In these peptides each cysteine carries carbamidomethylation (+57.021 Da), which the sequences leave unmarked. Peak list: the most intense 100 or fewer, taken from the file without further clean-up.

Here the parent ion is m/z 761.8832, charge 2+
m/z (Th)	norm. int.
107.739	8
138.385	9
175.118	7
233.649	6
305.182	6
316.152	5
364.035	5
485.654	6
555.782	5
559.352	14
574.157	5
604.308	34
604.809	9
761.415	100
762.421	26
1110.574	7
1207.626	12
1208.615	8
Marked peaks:
  175.118 y1
  1110.574 y11
  555.782 y11 2+
  1207.626 y12
  604.308 y12 2+
  316.152 b3
  604.809 y12 2+ 13C
Sequences that fit:
  SDLPGGESNAHGLLR - possible

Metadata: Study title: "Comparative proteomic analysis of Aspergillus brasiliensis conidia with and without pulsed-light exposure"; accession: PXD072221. Taxonomy: Aspergillus brasiliensis CBS 101740. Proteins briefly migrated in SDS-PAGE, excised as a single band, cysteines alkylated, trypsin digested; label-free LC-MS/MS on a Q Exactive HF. Recorded for this sample: strain: CBS 101740; material: conidia; treatment: pulsed light; dose: 1.24 J/cm2. The peptides result from digestion with trypsin. The peptides were measured on Q Exactive HF.